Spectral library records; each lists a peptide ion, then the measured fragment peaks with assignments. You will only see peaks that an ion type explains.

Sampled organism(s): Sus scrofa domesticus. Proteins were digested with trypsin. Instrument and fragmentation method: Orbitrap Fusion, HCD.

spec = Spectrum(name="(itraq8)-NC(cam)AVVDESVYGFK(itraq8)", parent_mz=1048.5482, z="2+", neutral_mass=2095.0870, data=[
    (136.076,16,"imm. Y"),
    (391.259,10,"a1"),
    (419.251,70,"b1"),
    (451.313,79,"y1"),
    (551.288,25,"a2"),
    (579.282,42,"b2"),
    (598.380,17,"y2"),
    (622.324,27,"a3"),
    (633.296,7,"b3-NH3"),
    (650.319,100,"b3"),
    (655.406,45,"y3"),
    (721.391,22,"a4"),
    (749.388,94,"b4"),
    (818.468,38,"y4"),
    (848.456,50,"b5"),
    (917.545,14,"y5"),
    (963.484,59,"b6"),
    (1092.524,24,"b7"),
    (1133.613,15,"y7"),
    (1161.550,24,"b8-H2O"),
    (1179.557,26,"b8"),
    (1248.637,14,"y8"),
    (1260.616,15,"b9-H2O"),
    (1261.598,10,"b9-NH3"),
    (1278.616,17,"b9"),
    (1347.694,14,"y9")
])
Match probability: 0.99